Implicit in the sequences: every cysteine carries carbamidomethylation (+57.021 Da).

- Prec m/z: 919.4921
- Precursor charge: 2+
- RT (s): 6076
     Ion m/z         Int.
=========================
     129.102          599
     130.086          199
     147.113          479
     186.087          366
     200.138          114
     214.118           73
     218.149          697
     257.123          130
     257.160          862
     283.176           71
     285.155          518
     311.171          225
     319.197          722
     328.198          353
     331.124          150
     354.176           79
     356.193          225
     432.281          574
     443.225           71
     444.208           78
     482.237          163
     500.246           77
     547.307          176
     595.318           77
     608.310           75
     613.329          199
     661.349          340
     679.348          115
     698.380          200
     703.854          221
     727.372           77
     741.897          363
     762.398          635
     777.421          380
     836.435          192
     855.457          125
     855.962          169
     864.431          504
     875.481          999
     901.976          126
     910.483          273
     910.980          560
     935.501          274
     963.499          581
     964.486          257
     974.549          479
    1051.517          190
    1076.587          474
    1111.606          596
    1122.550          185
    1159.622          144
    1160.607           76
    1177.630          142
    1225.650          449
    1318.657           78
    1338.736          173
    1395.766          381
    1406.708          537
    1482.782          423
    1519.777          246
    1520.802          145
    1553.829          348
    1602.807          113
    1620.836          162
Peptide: AGGVASGLNHVLTNDLTAK
Certainty: 99%
Monoisotopic mass: 1836.9694 Da | Backbone bonds with an ion: 17 of 18 | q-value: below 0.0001 | Stretches of unproven order: A1-G2
Fragment annotation: {"129.10": "y1-H2O+", "130.09": "y1-NH3+", "147.11": "y1+", "186.09": "b3+", "200.14": "y2-H2O+", "214.12": "internal GGV", "218.15": "y2+", "257.16": "a4+", "285.16": "b4+", "319.20": "y3+", "328.20": "a5+", "331.12": "internal TND", "356.19": "b5+", "432.28": "y4+", "443.23": "b6+", "444.21": "internal LTND", "482.24": "b7-H2O+", "500.25": "b7+", "547.31": "y5+", "595.32": "b8-H2O+", "613.33": "b8+", "661.35": "y6+", "698.38": "y13++", "703.85": "b15++", "727.37": "b9+", "741.90": "y14++", "762.40": "y7+", "777.42": "y15++", "836.44": "a10+", "855.46": "y17++", "855.96": "y17++ isotope", "864.43": "b10+", "875.48": "y8+", "910.48": "prec-H2O++", "910.98": "prec-NH3++", "935.50": "a11+", "963.50": "b11+", "974.55": "y9+", "1076.59": "b12+", "1111.61": "y10+", "1159.62": "b13-H2O+", "1160.61": "b13-NH3+", "1177.63": "b13+", "1225.65": "y11+", "1338.74": "y12+", "1395.77": "y13+", "1406.71": "b15+", "1482.78": "y14+", "1519.78": "b16+", "1553.83": "y15+", "1602.81": "b17-H2O+", "1620.84": "b17+"}

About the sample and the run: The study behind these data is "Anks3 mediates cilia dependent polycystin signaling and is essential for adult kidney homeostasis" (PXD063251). Sample organism: Mus musculus. Experimental condition: strain: Pkd1 flox/flox; Pax8rtTA; TetOCre; material: primary kidney cell culture; extract: anti-Anks3 immunoprecipitate, 75 kDa gel band. Proteolytic enzyme: trypsin. MS used: Q Exactive Plus.